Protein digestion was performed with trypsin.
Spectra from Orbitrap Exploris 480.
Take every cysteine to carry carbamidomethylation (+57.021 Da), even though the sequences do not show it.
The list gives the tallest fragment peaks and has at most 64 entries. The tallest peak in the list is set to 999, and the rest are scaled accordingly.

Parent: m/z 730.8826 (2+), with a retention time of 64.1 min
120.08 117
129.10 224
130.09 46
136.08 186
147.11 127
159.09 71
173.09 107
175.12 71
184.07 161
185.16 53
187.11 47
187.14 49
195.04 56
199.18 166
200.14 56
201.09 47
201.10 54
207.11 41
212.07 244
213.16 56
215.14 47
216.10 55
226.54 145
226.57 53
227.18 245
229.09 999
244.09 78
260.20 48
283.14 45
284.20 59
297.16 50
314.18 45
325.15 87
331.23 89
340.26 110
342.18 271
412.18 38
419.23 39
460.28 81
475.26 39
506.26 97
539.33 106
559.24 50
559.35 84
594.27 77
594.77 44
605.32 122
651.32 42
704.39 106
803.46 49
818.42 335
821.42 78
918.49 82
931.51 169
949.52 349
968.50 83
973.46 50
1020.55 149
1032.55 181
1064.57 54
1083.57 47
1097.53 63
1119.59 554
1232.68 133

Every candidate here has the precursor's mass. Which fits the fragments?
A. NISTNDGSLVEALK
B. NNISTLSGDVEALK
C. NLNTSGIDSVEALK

B, NNISTLSGDVEALK. Counting the matched b and y ions gives 6 for A, 12 for B and 8 for C.

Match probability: 0.99
Annotated peaks:
129.10,y1-H2O
130.09,y1-NH3
147.11,y1
173.09,internal-EA-CO
187.14,internal-TL-CO
201.09,internal-EA
201.10,a2
212.07,b2-NH3
215.14,internal-TL
229.09,b2
260.20,y2
314.18,a3
325.15,b3-NH3
331.23,y3
342.18,b3
412.18,b4-NH3
460.28,y4
559.35,y5
818.42,y8
931.51,y9
1032.55,y10
1119.59,y11
1232.68,y12